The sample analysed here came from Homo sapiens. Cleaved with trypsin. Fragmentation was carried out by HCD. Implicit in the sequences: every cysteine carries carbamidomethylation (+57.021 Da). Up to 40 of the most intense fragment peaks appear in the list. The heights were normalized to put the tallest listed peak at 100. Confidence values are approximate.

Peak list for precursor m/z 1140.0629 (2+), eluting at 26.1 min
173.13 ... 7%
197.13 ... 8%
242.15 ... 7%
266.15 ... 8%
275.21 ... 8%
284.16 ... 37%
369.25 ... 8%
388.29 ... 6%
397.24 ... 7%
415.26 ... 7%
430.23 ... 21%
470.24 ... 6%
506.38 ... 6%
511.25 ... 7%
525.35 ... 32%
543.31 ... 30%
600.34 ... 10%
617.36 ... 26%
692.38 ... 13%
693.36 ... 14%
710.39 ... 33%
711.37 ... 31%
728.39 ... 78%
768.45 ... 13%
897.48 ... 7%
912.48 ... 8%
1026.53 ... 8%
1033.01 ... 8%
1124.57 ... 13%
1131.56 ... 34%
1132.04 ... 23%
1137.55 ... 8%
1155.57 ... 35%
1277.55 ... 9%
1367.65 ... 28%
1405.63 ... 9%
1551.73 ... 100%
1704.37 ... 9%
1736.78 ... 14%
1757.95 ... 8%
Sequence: ITSLQGQPSPDEEENEHLKK
Conf.: near certain
PTMs: none
Elemental formula: C96H155N27O37
Protein: Cerebellar degeneration-related protein 2 (CDR2, Q01850)
Neutral mass: 2278.111 Da
Order not shown by the fragments: I1-T2, S3-L4, P8-S9, P10-D11, N15-E16
Ion assignments: 197.13 is b2-H2O; 242.15 is internal LQ; 275.21 is y2; 284.16 is b3-H2O; 388.29 is y3; 397.24 is b4-H2O; 415.26 is b4; 430.23 is internal TSLQ; 525.35 is y4; 543.31 is b5; 600.34 is b6; 710.39 is b7-H2O; 711.37 is b7-NH3; 728.39 is b7; 768.45 is y6; 897.48 is y7; 912.48 is b9; 1026.53 is y8; 1033.01 is y18^2; 1124.57 is b11; 1131.56 is prec-NH3^2; 1137.55 is y9-H2O; 1155.57 is y9; 1367.65 is y11; 1551.73 is y13; 1736.78 is y15